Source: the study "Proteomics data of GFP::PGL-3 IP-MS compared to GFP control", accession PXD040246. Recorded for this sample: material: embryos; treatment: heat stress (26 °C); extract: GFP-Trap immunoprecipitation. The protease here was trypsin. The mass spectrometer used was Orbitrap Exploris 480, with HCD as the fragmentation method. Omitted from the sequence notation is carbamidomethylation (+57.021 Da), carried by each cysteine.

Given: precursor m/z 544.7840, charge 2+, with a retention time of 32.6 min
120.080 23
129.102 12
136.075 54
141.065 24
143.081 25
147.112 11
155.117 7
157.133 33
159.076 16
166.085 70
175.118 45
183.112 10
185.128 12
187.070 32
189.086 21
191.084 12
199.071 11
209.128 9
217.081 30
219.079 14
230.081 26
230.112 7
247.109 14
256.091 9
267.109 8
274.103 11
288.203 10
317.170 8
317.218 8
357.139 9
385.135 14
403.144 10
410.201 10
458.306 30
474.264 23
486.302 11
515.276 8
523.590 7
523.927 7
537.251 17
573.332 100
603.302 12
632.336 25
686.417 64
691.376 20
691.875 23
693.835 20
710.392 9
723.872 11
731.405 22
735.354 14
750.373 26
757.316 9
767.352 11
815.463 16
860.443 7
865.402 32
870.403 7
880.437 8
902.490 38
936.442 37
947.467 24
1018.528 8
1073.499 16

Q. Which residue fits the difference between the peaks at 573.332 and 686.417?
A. The peaks are 113.085 apart, matching leucine or isoleucine (L/I) with residue mass 113.084.

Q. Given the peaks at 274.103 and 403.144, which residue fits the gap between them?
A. Taking the difference yields 129.041, in agreement with glutamate (E), residue mass 129.043.

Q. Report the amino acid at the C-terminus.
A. R, that is, arginine.

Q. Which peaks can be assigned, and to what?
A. 175.118 -> y1 +R, 288.203 -> y2 +I, 458.306 -> y4 +AV, 573.332 -> y5 +D, 686.417 -> y6 +I, 815.463 -> y7 +E, 902.490 -> y8 +S, 187.070 -> b2 +AD, 274.103 -> b3 +S, 403.144 -> b4 +E, 256.091 -> b3-H2O, 385.135 -> b4-H2O, 159.076 -> a2

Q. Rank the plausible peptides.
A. ADSEIDAVIR, probability 0.99

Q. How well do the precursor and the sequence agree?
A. By calculation the m/z is 544.7828, which means an error of +2.3 ppm.

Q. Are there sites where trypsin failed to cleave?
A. No missed sites.